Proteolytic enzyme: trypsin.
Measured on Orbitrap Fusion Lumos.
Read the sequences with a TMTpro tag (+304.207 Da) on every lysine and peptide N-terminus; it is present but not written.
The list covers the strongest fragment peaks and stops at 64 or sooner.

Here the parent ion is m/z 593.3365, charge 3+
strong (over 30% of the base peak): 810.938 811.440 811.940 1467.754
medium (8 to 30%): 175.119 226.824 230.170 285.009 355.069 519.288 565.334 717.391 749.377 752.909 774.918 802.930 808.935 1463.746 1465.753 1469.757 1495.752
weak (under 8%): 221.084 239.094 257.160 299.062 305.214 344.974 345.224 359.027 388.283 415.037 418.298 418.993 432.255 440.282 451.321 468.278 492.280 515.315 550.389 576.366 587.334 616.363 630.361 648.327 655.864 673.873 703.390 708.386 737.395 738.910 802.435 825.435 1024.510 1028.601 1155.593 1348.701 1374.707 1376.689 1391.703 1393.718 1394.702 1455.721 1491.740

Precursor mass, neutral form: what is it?
With 1.00728 as the proton mass, (m/z − 1.00728) × 3 = 1776.988 Da.

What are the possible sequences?
YKETESSAVR - 99%

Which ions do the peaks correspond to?
y1 (175.119) | y2-17 (257.160) | intact tag (305.214) | y3 (345.224) | y4 (432.255) | a1 (440.282) | b1 (468.278) | b3(2+) (515.315) | y5 (519.288) | precursor-18(3+) (587.334) | b5(2+) (630.361) | y6 (648.327) | y9(2+) (655.864) | b6(2+) (673.873) | b7-18(2+) (708.386) | b7(2+) (717.391) | y7 (749.377) | b8(2+) (752.909) | b9(2+) (802.435) | b9(2+) 13C (802.930)